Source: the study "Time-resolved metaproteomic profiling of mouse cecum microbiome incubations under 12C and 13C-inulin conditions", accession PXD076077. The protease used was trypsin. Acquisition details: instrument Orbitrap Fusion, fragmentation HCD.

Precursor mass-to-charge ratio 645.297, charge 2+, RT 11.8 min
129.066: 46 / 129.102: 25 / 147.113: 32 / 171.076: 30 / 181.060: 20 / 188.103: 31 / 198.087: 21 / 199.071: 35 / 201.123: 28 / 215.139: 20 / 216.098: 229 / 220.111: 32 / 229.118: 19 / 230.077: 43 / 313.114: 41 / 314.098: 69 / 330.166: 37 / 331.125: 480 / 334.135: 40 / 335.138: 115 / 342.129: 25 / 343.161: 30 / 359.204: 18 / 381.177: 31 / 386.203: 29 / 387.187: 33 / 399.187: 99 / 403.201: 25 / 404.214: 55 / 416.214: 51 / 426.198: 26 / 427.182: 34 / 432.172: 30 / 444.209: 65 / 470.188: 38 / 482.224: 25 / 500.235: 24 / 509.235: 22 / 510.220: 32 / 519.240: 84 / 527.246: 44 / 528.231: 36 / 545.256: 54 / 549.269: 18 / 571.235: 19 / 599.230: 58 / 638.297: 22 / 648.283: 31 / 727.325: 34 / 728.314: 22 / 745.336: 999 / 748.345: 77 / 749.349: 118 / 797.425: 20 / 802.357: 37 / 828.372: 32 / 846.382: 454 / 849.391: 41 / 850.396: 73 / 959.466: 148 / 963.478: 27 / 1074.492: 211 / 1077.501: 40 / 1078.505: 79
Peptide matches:
1. TNDLTPEDQEK, probability 99%
Calculated mass: 1288.5783 Da; Bonds covered: 8 of 10; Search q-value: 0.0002; Neutral mass: 1288.579 Da
Peak assignments:
147.113  y1
404.214  y3
519.240  y4
648.283  y5
745.336  y6
846.382  y7
959.466  y8
1074.492  y9
216.098  b2
331.125  b3
444.209  b4
545.256  b5
129.102  y1-H2O
386.203  y3-H2O
387.187  y3-NH3
727.325  y6-H2O
728.314  y6-NH3
828.372  y7-H2O
198.087  b2-H2O
199.071  b2-NH3
313.114  b3-H2O
314.098  b3-NH3
426.198  b4-H2O
427.182  b4-NH3
527.246  b5-H2O
528.231  b5-NH3
188.103  a2
416.214  a4
201.123  int. DL-CO
215.139  int. LT
229.118  int. DL
230.077  int. ND
330.166  int. DLT
342.129  int. PED
343.161  int. NDL
470.188  int. PEDQ
599.230  int. PEDQE